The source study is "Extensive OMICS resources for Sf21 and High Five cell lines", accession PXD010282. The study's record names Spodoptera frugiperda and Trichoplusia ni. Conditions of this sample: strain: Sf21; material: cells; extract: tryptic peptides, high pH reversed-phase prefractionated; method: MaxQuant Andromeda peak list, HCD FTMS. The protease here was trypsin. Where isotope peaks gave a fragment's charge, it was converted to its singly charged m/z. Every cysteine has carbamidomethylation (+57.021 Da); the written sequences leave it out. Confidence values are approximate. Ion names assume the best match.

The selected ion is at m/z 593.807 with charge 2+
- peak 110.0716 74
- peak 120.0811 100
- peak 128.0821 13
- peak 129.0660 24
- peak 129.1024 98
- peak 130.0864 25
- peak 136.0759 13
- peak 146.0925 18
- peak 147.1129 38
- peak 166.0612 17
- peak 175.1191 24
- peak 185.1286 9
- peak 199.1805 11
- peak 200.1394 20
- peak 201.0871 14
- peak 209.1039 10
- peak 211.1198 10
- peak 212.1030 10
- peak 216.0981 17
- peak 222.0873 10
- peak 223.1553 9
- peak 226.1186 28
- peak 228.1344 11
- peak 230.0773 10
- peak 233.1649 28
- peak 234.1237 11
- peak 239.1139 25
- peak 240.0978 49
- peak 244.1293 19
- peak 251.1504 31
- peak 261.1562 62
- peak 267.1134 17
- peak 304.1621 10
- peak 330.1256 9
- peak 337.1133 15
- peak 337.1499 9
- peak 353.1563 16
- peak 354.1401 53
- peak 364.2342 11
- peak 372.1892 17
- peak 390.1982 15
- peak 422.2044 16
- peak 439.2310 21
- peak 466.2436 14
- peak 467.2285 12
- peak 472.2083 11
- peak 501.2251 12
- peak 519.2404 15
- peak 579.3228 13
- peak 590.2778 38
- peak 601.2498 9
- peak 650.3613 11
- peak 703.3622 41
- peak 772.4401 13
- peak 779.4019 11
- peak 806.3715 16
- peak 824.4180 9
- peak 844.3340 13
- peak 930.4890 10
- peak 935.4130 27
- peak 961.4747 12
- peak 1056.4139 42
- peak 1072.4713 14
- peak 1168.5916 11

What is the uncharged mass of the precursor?
It is 1185.599 Da, since (m/z − 1.00728) × 2 gives that value.

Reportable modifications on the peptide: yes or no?
No.

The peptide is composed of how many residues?
10 residues.

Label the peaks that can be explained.
147.1129 is y1 +K; 261.1562 is y2 +N; 390.1982 is y3 +E; 519.2404 is y4 +E; 590.2778 is y5 +A; 703.3622 is y6 +L; 930.4890 is y8 +NI; 129.1024 is y1-H2O; 130.0864 is y1-NH3; 244.1293 is y2-NH3; 372.1892 is y3-H2O; 501.2251 is y4-H2O; 239.1139 is b2-H2O; 240.0978 is b2-NH3; 353.1563 is b3-H2O; 354.1401 is b3-NH3; 466.2436 is b4-H2O; 467.2285 is b4-NH3; 579.3228 is b5-H2O; 650.3613 is b6-H2O; 779.4019 is b7-H2O

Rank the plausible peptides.
QQNILAEENK (very high)

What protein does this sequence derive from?
Nucleoprotein TPR (LOC118272707, A0A9R0D9F8, Spodoptera frugiperda), residues 1420 to 1429 (not unique: other genes encoding it, 1).

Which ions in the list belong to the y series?
y1, y2, y3, y4, y5, y6 and y8.